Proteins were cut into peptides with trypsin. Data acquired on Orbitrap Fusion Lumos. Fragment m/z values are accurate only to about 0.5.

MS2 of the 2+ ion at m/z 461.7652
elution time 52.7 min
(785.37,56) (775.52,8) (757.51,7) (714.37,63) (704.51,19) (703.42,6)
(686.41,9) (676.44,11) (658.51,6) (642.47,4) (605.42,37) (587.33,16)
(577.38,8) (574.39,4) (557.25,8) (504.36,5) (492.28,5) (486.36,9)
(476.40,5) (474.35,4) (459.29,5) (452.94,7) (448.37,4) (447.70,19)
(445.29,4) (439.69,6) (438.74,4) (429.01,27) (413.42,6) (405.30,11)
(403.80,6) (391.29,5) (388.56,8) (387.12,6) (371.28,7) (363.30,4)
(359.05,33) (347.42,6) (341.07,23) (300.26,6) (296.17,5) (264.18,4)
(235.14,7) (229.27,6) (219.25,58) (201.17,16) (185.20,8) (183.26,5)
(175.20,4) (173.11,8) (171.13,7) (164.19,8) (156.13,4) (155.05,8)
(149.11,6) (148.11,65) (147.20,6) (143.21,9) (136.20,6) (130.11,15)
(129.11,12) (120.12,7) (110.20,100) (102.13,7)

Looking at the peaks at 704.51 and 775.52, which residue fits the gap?
That is a gap of 71.01, so it matches alanine (A) (residue mass 71.04).

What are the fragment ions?
148.11 → y1
219.25 → y2
405.30 → b3
492.28 → b4
605.42 → b5
704.51 → b6
775.52 → b7
130.11 → y1-H2O
201.17 → y2-H2O
300.26 → y3-H2O
474.35 → b4-H2O
587.33 → b5-H2O
686.41 → b6-H2O
757.51 → b7-H2O
264.18 → a2
577.38 → a5
676.44 → a6
136.20 → immonium Y

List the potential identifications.
KYISIVAE, probability 99%

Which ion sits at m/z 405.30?
It is b3 at m/z 405.30: the first 3 residues (KYI), charge 1+.

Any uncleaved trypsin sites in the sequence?
Yes, 1: after K1.